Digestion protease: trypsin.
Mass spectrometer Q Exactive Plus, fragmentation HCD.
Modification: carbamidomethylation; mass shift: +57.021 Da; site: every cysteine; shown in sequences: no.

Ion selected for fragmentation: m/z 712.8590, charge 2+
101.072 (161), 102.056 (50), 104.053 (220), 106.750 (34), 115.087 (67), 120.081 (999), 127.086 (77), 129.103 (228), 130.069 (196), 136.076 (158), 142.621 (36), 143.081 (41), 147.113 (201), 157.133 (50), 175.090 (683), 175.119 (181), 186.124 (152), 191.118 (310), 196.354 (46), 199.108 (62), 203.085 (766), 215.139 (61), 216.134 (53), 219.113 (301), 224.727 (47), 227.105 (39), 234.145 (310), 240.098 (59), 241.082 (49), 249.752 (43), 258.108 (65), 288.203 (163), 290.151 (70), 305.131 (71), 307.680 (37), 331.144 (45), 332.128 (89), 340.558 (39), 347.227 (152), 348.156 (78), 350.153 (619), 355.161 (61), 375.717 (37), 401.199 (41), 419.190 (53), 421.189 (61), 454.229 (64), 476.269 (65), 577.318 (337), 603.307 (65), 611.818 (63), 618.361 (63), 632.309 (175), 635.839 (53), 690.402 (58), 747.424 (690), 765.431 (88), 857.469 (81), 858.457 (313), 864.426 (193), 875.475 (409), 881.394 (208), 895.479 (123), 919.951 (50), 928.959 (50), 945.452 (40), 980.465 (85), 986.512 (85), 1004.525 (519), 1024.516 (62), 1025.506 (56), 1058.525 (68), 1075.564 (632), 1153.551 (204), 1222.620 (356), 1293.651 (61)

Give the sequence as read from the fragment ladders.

Neutral precursor mass: 1423.703 Da, from m/z 712.8590 at charge 2+.

Stepping through the y ions from the C-terminus, beginning from water plus a proton (19.018):
y1 147.113: +128.095 = K
y2 234.145: +87.032 = S
y3 347.227: +113.082 = L/I
y4 476.269: +129.042 = E
y5 577.318: +101.049 = T
y6 690.402: +113.084 = L/I
y7 747.424: +57.022 = G
y8 875.475: +128.051 = Q
y9 1004.525: +129.050 = E
y10 1075.564: +71.039 = A
y11 1222.620: +147.056 = F
y12 1293.651: +71.031 = A
MH+ exceeds the last y ion by 131.06, corresponding to M

Start at 1.007 (a proton) and follow the b series from the N-terminus:
b2 203.085: +202.078 = perhaps A + M, or D + S, or T + T (order unknown)
b3 350.153: +147.068 = F
b4 421.189: +71.036 = A

Result: MAFAEQGITELSK, 1423.702 Da (calculated). These steps cannot tell L from I.

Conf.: 0.99
What each peak is: immonium Q at 101.072; immonium E at 102.056; immonium M at 104.053; immonium F at 120.081; y(1)-H2O at 129.103; y(1) at 147.113; a(2) at 175.090; internal AF-CO at 191.118; b(2) at 203.085; internal IT at 215.139; y(2)-H2O at 216.134; internal AF at 219.113; y(2) at 234.145; internal EQ-H2O at 240.098; internal EQ at 258.108; internal AFA at 290.151; y(3) at 347.227; internal FAE at 348.156; b(3) at 350.153; internal GITE at 401.199; internal AFAE at 419.190; b(4) at 421.189; y(4) at 476.269; y(5) at 577.318; y(11)-NH3^2+ at 603.307; y(11)^2+ at 611.818; y(6) at 690.402; y(7) at 747.424; y(8)-H2O at 857.469; y(8)-NH3 at 858.457; y(8) at 875.475; y(9)-H2O at 986.512; y(9) at 1004.525; y(10)-NH3 at 1058.525; y(10) at 1075.564; y(11) at 1222.620; y(12) at 1293.651